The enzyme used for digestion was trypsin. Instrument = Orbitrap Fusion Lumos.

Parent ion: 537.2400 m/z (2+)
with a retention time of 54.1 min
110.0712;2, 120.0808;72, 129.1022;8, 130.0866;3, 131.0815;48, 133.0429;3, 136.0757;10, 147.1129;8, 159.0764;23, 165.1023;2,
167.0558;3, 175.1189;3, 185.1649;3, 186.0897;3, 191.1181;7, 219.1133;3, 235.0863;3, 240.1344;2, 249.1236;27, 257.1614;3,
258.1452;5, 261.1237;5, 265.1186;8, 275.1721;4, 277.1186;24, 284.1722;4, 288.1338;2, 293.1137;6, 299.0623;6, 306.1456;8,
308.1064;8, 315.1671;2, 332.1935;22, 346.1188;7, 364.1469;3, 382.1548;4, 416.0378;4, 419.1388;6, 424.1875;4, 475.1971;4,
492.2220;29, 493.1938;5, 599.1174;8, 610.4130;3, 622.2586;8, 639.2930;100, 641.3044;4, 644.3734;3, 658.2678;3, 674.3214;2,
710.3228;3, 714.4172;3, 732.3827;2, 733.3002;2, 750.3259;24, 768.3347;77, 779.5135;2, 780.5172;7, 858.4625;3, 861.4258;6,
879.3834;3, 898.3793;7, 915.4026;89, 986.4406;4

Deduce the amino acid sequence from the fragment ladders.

Precursor m/z 537.2400 at 2+ works out to 1072.465 Da neutral mass.

The y series is read from the C-terminus and starts from water plus a proton (19.018):
y1 147.1129: +128.0951 = K
y2 275.1721: +128.0592 = Q
y3 332.1935: +57.0214 = G
y4 492.2220: +160.0285 = C(+57.02)
y5 639.2930: +147.0710 = F
y6 768.3347: +129.0417 = E
y7 915.4026: +147.0679 = F
y8 986.4406: +71.0380 = A
From the final y ion to the full peptide (MH+): 87.03 = S

Beginning at a proton (1.007), read the b ions from the N-terminus:
b2 159.0764: +158.0691 = perhaps A + S, or G + T (order unknown)
b3 306.1456: +147.0692 = F

Matched peptide: SAFEFC(cam)GQK. Calculated mass: 1072.465 Da.

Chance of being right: 99%
Peak labels: 639.29 is y5, 915.40 is y7, 768.33 is y6, 120.08 is immonium F, 131.08 is a2, 492.22 is y4, 249.12 is internal FE-CO, 277.12 is internal FE, 750.33 is y6-H2O, 159.08 is b2, 332.19 is y3, 129.10 is y1-H2O, 306.15 is b3, 308.11 is internal FC(cam), 147.11 is y1, 346.12 is internal C(cam)GQ, 898.38 is y7-NH3, 191.12 is internal AF-CO, 258.15 is y2-NH3, 986.44 is y8, 424.19 is internal FEF, 475.20 is y4-NH3, 275.17 is y2, 219.11 is internal AF, 130.09 is y1-NH3, 133.04 is immonium C(cam), 257.16 is y2-H2O, 315.17 is y3-NH3, 288.13 is b3-H2O